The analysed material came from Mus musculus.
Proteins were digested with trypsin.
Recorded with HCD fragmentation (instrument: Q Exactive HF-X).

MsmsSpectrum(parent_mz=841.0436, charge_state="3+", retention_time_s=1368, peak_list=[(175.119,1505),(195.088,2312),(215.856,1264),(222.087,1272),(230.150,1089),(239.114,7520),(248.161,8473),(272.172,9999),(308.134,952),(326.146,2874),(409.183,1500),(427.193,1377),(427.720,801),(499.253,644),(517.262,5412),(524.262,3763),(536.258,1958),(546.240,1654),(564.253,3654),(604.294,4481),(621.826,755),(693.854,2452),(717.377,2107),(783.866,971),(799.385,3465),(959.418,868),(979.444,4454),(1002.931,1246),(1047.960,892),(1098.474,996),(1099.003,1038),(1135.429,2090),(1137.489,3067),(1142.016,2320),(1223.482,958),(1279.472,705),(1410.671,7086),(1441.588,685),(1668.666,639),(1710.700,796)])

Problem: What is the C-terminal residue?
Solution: Lysine, i.e. K.

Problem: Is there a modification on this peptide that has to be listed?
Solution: None.

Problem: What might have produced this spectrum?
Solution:
  THSTHPDDEDSGPYKHISPGDTK | near certain, 99%

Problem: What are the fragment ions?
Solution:
* 230.150 = y2-H2O
* 239.114 = b2
* 248.161 = y2
* 308.134 = b3-H2O
* 326.146 = b3
* 409.183 = b4-H2O
* 427.193 = b4
* 427.720 = y8^2
* 499.253 = y5-H2O
* 517.262 = y5
* 536.258 = a5
* 546.240 = b5-H2O
* 564.253 = b5
* 604.294 = y6
* 621.826 = y11^2
* 693.854 = y13^2
* 717.377 = y7
* 959.418 = b17^2
* 979.444 = y18^2
* 1002.931 = b18^2
* 1135.429 = b10
* 1137.489 = b21^2
* 1142.016 = y21^2
* 1279.472 = b12

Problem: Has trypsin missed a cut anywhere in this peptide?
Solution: Yes: after K15 (1 in all).